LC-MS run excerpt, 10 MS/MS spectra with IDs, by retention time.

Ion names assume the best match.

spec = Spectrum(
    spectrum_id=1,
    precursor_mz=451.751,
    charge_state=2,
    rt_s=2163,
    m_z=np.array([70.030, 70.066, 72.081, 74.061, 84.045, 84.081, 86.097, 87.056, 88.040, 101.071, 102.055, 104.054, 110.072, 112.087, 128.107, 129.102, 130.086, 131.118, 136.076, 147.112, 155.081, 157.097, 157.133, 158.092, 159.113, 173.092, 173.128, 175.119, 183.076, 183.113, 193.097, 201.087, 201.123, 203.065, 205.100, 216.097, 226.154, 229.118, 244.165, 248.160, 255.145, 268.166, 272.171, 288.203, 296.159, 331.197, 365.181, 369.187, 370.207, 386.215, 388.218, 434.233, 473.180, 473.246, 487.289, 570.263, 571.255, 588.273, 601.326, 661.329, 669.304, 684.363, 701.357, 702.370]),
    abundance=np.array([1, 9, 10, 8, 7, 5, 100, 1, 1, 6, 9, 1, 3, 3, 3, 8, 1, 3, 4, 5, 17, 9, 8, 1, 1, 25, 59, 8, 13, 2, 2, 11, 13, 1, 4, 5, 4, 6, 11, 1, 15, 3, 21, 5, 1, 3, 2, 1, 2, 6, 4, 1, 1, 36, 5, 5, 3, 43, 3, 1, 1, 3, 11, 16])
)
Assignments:
  147.112 y1 +K
  244.165 y2 +P
  331.197 y3 +S
  388.218 y4 +G
  487.289 y5 +V
  601.326 y6 +N
  702.370 y7 +T
  201.123 b2 +TV
  129.102 y1-H2O
  130.086 y1-NH3
  226.154 y2-H2O
  370.207 y4-H2O
  684.363 y7-H2O
  183.113 b2-H2O
  74.061 a1
  173.128 a2
  70.066 Imm-P
  72.081 Imm-V
  84.081 Imm-K-NH3
  87.056 Imm-N
Suggested sequence: TVTNVGSPK
P(correct): 99%
Probable co-eluting peptide: EALDSNPR, 2+, precursor 451.22. Ions: y1 175.119, b2 201.087, y2 272.171, y3 386.215, y4 473.246, y5 588.273, y6 701.357

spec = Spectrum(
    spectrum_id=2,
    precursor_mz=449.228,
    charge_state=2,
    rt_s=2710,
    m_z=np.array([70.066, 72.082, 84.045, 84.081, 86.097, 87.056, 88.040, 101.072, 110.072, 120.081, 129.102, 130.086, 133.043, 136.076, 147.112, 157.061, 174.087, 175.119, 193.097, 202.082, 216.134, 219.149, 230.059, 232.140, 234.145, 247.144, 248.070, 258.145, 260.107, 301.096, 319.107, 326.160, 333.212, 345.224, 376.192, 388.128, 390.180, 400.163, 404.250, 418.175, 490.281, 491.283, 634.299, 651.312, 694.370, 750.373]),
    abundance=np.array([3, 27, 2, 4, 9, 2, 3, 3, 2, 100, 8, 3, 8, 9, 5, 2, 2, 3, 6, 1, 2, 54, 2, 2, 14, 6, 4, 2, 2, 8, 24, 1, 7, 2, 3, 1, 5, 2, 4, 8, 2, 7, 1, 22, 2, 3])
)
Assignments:
  147.112 y1 +K
  234.145 y2 +S
  333.212 y3 +V
  404.250 y4 +A
  491.283 y5 +S
  651.312 y6 +C[Carbamidomethyl]
  326.160 y6^2
  750.373 y7 +V
  247.144 b2 +FV
  129.102 y1-H2O
  130.086 y1-NH3
  216.134 y2-H2O
  219.149 a2
  230.059 internal-C[Carbamidomethyl]S-H2O
  248.070 internal-C[Carbamidomethyl]S
  258.145 internal-SAV
  260.107 internal-VC[Carbamidomethyl]
  301.096 internal-C[Carbamidomethyl]SA-H2O
  319.107 internal-C[Carbamidomethyl]SA
  418.175 internal-VC[Carbamidomethyl]SA
  72.082 Imm-V
  84.081 Imm-K-NH3
  120.081 Imm-F
  133.043 Imm-C(cam)
Suggested sequence: FVC[Carbamidomethyl]SAVSK
P(correct): 99%

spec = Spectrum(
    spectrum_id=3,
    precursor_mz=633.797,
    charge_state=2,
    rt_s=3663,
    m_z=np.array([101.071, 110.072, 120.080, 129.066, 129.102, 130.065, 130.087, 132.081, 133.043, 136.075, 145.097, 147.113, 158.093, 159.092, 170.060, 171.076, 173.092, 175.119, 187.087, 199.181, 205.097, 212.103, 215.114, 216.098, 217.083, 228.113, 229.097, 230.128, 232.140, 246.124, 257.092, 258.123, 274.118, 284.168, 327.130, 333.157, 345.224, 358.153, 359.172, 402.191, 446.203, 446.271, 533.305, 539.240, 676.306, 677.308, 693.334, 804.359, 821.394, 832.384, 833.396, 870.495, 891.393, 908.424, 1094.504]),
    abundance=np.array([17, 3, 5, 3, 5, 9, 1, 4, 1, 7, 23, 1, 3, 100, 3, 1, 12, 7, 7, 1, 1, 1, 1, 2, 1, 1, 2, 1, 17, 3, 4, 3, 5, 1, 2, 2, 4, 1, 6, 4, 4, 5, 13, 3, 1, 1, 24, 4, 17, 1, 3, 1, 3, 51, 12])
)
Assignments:
  175.119 y1 +R
  232.140 y2 +G
  345.224 y3 +I
  446.271 y4 +T
  533.305 y5 +S
  693.334 y6 +C[Carbamidomethyl]
  821.394 y7 +Q
  908.424 y8 +S
  1094.504 y9 +W
  173.092 b2 +TA
  359.172 b3 +W
  446.203 b4 +S
  158.093 y1-NH3
  215.114 y2-NH3
  676.306 y6-NH3
  804.359 y7-NH3
  402.191 y7-H2O^2
  891.393 y8-NH3
  539.240 y9-NH3^2
  145.097 a2
  216.098 internal-SQ
  230.128 internal-AW-CO
  246.124 internal-WS-CO
  258.123 internal-AW
  274.118 internal-WS
  101.071 Imm-Q
  133.043 Imm-C(cam)
  159.092 Imm-W
Suggested sequence: TAWSQC[Carbamidomethyl]STIGR
P(correct): 99%

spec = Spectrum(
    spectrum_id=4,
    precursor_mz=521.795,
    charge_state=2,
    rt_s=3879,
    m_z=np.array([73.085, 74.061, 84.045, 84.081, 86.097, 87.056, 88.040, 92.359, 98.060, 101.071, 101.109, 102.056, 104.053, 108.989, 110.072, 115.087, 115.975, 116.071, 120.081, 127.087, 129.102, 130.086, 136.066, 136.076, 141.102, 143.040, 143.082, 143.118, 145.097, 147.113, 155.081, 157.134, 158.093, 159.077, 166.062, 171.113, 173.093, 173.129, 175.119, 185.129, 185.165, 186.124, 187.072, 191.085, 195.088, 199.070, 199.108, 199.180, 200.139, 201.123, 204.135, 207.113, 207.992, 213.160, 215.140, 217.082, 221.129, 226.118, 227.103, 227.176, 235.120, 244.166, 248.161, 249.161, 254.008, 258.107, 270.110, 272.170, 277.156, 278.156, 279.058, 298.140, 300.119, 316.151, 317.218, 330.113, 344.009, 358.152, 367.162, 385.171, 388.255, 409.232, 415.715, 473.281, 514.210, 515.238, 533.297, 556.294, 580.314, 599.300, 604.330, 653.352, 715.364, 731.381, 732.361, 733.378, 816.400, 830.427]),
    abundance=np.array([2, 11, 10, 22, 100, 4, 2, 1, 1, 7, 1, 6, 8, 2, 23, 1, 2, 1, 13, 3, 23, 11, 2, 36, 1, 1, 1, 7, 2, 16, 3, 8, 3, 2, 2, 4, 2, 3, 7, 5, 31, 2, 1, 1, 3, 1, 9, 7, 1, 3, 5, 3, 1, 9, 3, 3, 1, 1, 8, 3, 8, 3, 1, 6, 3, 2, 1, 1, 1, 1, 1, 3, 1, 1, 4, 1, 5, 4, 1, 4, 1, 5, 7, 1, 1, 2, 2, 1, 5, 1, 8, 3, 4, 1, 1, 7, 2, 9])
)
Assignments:
  147.113 y1 +K
  204.135 y2 +G
  317.218 y3 +L
  533.297 y5 +SE
  604.330 y6 +A
  733.378 y7 +E
  830.427 y8 +P
  415.715 y8^2
  213.160 b2 +VI
  129.102 y1-H2O
  130.086 y1-NH3
  186.124 y2-H2O
  715.364 y7-H2O
  185.165 a2
  298.140 internal-PEA
  385.171 internal-PEAS
  84.045 Imm-E-H2O
  84.081 Imm-K-NH3
  86.097 Imm-L/I
  101.109 Imm-K
  102.056 Imm-E
Suggested sequence: VIPEASELGK
P(correct): 99%

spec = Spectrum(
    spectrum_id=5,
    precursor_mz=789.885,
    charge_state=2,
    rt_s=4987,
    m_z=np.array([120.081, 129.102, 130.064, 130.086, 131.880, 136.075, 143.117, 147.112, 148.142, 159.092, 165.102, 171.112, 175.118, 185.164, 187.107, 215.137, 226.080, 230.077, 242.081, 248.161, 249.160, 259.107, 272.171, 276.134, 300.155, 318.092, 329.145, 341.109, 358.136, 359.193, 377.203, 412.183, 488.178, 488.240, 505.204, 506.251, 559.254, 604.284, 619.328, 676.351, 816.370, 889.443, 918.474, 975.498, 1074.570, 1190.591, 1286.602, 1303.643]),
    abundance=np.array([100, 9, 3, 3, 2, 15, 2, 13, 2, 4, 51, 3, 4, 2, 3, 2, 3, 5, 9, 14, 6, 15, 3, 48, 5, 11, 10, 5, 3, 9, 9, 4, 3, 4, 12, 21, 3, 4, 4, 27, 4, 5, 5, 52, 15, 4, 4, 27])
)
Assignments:
  147.112 y1 +K
  248.161 y2 +T
  377.203 y3 +E
  506.251 y4 +E
  619.328 y5 +I
  676.351 y6 +G
  918.474 y8 +EL
  975.498 y9 +G
  1074.570 y10 +V
  1303.643 y12 +ND
  276.134 b2 +FQ
  505.204 b4 +ND
  129.102 y1-H2O
  130.086 y1-NH3
  359.193 y3-H2O
  488.240 y4-H2O
  1286.602 y12-NH3
  259.107 b2-NH3
  488.178 b4-NH3
  143.117 internal-LG-CO
  171.112 internal-LG
  230.077 internal-ND
  300.155 internal-GEL
  329.145 internal-NDV
  358.136 internal-QND
  120.081 Imm-F
Suggested sequence: FQNDVGELGIEETK
P(correct): 99%

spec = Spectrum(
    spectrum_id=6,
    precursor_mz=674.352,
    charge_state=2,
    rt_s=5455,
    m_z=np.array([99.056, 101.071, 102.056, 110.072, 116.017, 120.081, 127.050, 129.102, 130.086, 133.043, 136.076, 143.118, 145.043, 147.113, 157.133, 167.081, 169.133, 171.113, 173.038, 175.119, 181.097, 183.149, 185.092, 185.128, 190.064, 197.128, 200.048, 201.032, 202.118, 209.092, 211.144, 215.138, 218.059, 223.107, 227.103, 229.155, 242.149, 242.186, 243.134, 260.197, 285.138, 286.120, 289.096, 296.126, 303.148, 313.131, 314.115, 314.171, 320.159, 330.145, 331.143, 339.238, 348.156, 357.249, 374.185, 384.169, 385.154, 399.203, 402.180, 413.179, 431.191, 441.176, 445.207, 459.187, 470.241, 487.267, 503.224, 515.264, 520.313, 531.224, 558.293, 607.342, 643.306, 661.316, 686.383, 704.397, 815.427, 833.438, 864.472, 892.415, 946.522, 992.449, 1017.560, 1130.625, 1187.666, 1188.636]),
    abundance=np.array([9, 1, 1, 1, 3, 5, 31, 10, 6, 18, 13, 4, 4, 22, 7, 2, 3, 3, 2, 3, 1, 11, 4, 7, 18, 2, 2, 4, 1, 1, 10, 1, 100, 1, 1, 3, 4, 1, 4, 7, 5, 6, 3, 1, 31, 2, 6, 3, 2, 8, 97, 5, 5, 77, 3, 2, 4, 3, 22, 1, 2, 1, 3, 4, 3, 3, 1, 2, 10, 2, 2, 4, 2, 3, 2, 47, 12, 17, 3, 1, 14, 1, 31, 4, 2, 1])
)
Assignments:
  147.113 y1 +K
  260.197 y2 +L
  357.249 y3 +P
  520.313 y4 +Y
  607.342 y5 +S
  704.397 y6 +P
  833.438 y7 +E
  946.522 y8 +I
  1017.560 y9 +A
  1187.666 y11 +GI
  218.059 b2 +C[Carbamidomethyl]G
  331.143 b3 +I
  402.180 b4 +A
  515.264 b5 +I
  129.102 y1-H2O
  130.086 y1-NH3
  242.186 y2-H2O
  339.238 y3-H2O
  686.383 y6-H2O
  815.427 y7-H2O
  200.048 b2-H2O
  313.131 b3-H2O
  384.169 b4-H2O
  133.043 a1
  190.064 a2
  303.148 a3
  374.185 a4
  487.267 a5
  143.118 internal-GI-CO
  157.133 internal-IA-CO
  167.081 internal-PS-H2O
  171.113 internal-GI
  183.149 internal-PL-CO
  185.092 internal-PS
  185.128 internal-IA
  209.092 internal-EP-H2O
  211.144 internal-PL
  215.138 internal-IE-CO
  227.103 internal-EP
  242.149 internal-GIA
  243.134 internal-IE
  314.171 internal-AIE
  330.145 internal-PSY-H2O
  348.156 internal-PSY
  445.207 internal-PSYP
  558.293 internal-PSYPL
  102.056 Imm-E
  136.076 Imm-Y
Suggested sequence: C[Carbamidomethyl]GIAIEPSYPLK
P(correct): 99%

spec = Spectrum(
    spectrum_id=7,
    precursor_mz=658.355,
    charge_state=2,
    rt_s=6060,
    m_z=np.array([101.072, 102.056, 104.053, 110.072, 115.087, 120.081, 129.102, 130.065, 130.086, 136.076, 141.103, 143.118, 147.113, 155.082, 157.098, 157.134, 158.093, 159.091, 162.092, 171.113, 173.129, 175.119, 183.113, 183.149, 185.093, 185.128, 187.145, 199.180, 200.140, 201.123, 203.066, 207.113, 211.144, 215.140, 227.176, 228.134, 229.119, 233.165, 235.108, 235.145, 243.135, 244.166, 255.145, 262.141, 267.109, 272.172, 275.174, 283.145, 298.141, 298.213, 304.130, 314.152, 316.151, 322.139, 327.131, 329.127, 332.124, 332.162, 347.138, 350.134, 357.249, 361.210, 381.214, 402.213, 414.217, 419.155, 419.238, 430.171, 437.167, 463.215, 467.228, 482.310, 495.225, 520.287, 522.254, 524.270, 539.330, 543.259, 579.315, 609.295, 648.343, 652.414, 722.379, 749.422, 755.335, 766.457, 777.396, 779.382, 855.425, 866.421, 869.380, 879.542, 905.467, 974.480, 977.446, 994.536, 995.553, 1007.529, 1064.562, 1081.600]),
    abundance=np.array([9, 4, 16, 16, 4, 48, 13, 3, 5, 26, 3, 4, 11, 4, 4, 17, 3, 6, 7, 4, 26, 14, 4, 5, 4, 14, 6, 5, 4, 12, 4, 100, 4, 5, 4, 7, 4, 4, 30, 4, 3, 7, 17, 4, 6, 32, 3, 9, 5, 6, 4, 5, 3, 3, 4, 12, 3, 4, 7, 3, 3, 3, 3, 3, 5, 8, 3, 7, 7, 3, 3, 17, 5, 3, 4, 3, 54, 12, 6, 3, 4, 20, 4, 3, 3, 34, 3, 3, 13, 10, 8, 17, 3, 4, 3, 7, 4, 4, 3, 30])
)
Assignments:
  175.119 y1 +R
  272.172 y2 +P
  482.310 y4 +PI
  539.330 y5 +G
  652.414 y6 +L
  766.457 y7 +N
  879.542 y8 +L
  1081.600 y10 +SD
  235.108 b2 +SF
  322.139 b3 +S
  437.167 b4 +D
  158.093 y1-NH3
  255.145 y2-NH3
  304.130 b3-H2O
  419.155 b4-H2O
  207.113 a2
  143.118 internal-LG-CO
  155.082 internal-GP
  171.113 internal-LG
  183.149 internal-PI-CO
  200.140 internal-LN-CO
  201.123 internal-DL-CO
  203.066 internal-SD
  211.144 internal-PI
  228.134 internal-LN
  229.119 internal-DL
  298.141 internal-SDL-H2O
  316.151 internal-SDL
  332.124 internal-FSD-H2O
  350.134 internal-FSD
  120.081 Imm-F
Suggested sequence: SFSDLNLGPIPR
P(correct): 99%

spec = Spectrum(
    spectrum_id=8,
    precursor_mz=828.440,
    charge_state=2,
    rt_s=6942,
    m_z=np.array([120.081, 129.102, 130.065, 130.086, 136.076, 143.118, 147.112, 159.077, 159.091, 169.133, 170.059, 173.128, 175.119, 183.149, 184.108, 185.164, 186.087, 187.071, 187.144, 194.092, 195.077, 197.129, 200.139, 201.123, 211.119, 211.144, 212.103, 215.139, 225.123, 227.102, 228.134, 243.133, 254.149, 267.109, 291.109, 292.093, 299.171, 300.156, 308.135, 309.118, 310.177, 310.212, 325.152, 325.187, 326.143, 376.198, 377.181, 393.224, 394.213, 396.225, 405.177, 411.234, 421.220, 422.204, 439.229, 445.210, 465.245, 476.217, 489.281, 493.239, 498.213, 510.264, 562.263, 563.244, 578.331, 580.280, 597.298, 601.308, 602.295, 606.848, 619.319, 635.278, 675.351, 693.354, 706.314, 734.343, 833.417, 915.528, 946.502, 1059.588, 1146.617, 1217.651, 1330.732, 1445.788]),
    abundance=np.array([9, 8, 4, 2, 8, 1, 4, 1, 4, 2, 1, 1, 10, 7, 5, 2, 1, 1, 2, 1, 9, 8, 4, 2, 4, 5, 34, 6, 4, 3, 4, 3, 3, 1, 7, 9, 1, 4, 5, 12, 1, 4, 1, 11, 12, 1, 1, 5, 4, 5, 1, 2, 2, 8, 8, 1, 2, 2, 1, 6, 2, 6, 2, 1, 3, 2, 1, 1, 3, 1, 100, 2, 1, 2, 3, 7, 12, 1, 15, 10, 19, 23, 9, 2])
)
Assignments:
  175.119 y1 +R
  393.224 y3 +FA
  619.319 y5 +PE
  734.343 y6 +D
  833.417 y7 +V
  946.502 y8 +I
  1059.588 y9 +L
  1146.617 y10 +S
  1217.651 y11 +A
  1330.732 y12 +L
  212.103 b2 +NP
  326.143 b3 +N
  439.229 b4 +L
  510.264 b5 +A
  597.298 b6 +S
  376.198 y3-NH3
  601.308 y5-H2O
  602.295 y5-NH3
  465.245 y8-NH3^2
  194.092 b2-H2O
  195.077 b2-NH3
  308.135 b3-H2O
  309.118 b3-NH3
  421.220 b4-H2O
  422.204 b4-NH3
  493.239 b5-NH3
  580.280 b6-NH3
  693.354 b7-NH3
  184.108 a2
  411.234 a4
  159.077 internal-AS
  173.128 internal-SL-CO
  200.139 internal-NL-CO
  201.123 internal-SL
  227.102 internal-PE
  228.134 internal-NL
  299.171 internal-NLA
  325.187 internal-PNL
  396.225 internal-PNLA
  445.210 internal-PEFA
  120.081 Imm-F
Suggested sequence: NPNLASLIVDPEFAR
P(correct): 99%

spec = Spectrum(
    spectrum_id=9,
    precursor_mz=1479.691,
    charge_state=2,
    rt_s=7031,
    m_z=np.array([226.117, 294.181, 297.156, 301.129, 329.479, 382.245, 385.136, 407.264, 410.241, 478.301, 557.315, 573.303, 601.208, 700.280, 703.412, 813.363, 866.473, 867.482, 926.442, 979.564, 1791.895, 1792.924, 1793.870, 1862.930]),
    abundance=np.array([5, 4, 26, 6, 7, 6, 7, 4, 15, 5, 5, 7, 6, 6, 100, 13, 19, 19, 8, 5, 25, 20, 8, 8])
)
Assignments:
  294.181 y2 +FK
  407.264 y3 +I
  478.301 y4 +A
  703.412 y6 +PQ
  866.473 y7 +Y
  979.564 y8 +L
  1791.895 y16
  1862.930 y17 +A
  301.129 b2 +WN
  226.117 internal-PQ
  297.156 internal-QAP
  385.136 internal-PGDD
  410.241 internal-PQAI
  601.208 internal-PGDDSE
  867.482 y7 iso1
Suggested sequence: WNYDGSSTGQAPGDDSEVILYPQAIFK
P(correct): 90%

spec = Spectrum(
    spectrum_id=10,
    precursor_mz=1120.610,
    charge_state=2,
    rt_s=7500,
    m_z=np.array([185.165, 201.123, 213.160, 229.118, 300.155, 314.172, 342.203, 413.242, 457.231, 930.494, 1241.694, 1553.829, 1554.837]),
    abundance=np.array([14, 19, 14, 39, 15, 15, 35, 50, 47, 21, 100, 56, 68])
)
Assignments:
  930.494 y8
  1241.694 y11 +PLT
  213.160 b2 +IV
  342.203 b3 +E
  413.242 b4 +A
  201.123 y2-NH3
  185.165 a2
  229.118 internal-VE
  300.155 internal-VEA
  314.172 internal-EAI
Suggested sequence: IVEAIAETTAPLTPMEELLAK
P(correct): 90%

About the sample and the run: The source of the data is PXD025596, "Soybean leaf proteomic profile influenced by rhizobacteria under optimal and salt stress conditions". The sample material stems from Glycine max. Experimental condition: material: leaf; setting: growth chamber, vermiculite; time: 28 days after planting. The peptides come from proteins digested with trypsin. Measured on Q Exactive HF.